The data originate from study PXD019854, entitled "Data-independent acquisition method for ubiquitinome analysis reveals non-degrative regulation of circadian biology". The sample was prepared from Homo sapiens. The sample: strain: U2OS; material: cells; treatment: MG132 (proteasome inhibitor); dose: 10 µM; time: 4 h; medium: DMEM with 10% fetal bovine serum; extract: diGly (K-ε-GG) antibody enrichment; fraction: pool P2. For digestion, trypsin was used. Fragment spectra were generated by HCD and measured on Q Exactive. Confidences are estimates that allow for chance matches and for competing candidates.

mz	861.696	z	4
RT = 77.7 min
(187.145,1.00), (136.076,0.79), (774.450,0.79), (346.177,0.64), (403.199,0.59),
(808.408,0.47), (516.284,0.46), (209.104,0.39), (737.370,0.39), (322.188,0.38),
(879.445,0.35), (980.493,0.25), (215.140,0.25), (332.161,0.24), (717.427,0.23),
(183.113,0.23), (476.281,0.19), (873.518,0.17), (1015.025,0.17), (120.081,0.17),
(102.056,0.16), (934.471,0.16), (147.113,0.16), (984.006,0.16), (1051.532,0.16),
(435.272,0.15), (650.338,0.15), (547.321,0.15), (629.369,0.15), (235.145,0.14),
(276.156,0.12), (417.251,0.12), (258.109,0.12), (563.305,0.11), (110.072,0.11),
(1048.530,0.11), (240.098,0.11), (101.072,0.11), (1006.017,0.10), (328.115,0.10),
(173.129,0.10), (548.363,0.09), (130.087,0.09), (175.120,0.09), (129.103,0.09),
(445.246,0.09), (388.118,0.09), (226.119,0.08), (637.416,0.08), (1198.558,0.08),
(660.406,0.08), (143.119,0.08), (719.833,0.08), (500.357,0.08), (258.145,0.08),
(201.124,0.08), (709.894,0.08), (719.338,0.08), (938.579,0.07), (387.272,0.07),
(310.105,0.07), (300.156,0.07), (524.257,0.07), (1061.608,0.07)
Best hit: AHLLLTDYNYVVQHEAVEESASTVGGLAK[GG]SK
ID confidence: very strong
Elemental formula: C151H239N41O51
Theoretical neutral mass: 3442.7369 Da
Intensity explained: 39%
Observed mass: 3442.755 Da
Assigned peaks:
m/z 136.076: Y immonium
m/z 774.450: y7
m/z 209.104: b2
m/z 322.188: b3
m/z 717.427: y6
m/z 183.113: y4^3
m/z 476.281: y3
m/z 873.518: y8
m/z 102.056: E immonium
m/z 934.471: b16^2
m/z 147.113: y1
m/z 984.006: b17^2
m/z 435.272: b4
m/z 547.321: y4
m/z 110.072: H immonium
m/z 1048.530: b18^2
m/z 101.072: Q immonium
m/z 130.087: y1-NH3
m/z 129.103: y1-H2O
m/z 660.406: y5
m/z 258.145: internal TVG
m/z 300.156: internal EAV
m/z 1061.608: y10